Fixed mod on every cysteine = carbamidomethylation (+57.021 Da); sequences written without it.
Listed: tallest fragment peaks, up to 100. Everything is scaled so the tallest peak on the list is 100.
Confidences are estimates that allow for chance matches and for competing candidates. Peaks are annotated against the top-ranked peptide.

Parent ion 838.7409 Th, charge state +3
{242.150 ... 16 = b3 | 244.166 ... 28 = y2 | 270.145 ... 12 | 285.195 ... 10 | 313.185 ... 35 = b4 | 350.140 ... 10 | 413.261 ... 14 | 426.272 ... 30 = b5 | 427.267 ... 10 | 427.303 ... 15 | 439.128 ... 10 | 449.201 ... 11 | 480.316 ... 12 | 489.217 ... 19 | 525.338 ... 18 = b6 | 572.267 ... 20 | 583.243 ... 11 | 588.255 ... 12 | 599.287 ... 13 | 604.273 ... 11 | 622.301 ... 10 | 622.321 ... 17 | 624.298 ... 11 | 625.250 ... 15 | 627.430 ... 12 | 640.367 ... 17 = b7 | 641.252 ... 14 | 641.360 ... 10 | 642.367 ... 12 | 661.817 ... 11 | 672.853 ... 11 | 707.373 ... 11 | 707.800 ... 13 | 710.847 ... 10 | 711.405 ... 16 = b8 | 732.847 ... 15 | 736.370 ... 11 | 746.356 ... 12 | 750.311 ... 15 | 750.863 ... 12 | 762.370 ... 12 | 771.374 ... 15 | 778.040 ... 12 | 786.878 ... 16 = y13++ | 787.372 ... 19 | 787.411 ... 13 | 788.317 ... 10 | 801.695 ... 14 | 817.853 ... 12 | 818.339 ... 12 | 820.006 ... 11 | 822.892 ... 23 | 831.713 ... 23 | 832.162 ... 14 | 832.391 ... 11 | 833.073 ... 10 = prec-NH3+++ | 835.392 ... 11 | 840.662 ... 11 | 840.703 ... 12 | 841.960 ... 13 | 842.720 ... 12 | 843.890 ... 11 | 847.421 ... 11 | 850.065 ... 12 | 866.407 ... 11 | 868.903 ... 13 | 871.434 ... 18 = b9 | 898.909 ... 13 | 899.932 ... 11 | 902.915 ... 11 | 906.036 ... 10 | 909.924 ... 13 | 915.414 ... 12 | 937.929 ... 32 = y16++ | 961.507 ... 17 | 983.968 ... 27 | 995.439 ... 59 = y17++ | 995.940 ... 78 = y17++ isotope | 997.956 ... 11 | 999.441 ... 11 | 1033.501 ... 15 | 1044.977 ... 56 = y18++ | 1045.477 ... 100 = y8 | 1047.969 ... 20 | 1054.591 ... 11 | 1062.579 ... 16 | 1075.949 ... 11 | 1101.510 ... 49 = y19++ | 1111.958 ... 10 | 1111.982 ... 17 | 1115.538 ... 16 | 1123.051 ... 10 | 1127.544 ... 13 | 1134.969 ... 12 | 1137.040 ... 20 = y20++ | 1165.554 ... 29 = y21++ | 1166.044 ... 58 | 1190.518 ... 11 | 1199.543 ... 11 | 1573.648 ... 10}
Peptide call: AIGALVDACAPGLYPDWNDRDPK
Estimated probability: 0.99
Mods: only the fixed ones | Formula: C111H168N30O35S | Share of listed intensity explained: 36% | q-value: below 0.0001 | Precursor neutral mass: 2513.201 Da | Residues the ladder does not order: A1-I2, P11-P15, D16-D21, P22-K23

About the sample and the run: Organism of origin: Adineta vaga. Sample conditions: material: whole animal soluble protein extract. The proteins were cleaved with trypsin. Acquisition was done on timsTOF Pro.